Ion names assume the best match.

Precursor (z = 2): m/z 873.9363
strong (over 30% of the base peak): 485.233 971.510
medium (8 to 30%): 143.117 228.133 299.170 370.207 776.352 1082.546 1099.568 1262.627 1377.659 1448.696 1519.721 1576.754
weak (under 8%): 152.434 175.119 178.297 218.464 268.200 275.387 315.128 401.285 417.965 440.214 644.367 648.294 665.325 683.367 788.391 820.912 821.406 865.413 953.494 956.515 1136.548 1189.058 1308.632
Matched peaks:
175.12	y1
401.29	y3
644.37	y5
971.51	y8
1099.57	y9
1262.63	y10
1377.66	y11
1448.70	y12
1519.72	y13
1576.75	y14
228.13	b2
299.17	b3
370.21	b4
485.23	b5
648.29	b6
776.35	b7
953.49	y8-H2O
1082.55	y9-NH3
143.12	a1
865.41	p-NH3^2
315.13	int(GAAD)
Interpretation: [Carbamidomethyl]-IGAADYQPTEQDILR
Confidence: 0.85
Modified residues: carbamidomethylation on the N-terminus | Formula: C75H119N21O27 | Calculated mass: 1745.8584 Da | Precursor error: -0.2 ppm | Matched intensity: 82% | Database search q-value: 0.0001 | Neutral mass: 1745.858 Da

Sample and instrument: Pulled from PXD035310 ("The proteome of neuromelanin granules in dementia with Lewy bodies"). The sample was taken from Homo sapiens. Exploratory study of the proteome of neuromelanin granules and the surrounding substantia nigra tissue, isolated by laser microdissection from post-mortem brains of dementia with Lewy bodies cases and healthy controls. Global label-free data-dependent proteomics was validated by targeted parallel reaction monitoring. Enzyme: trypsin. How were the spectra acquired? On Orbitrap Fusion Lumos, using HCD.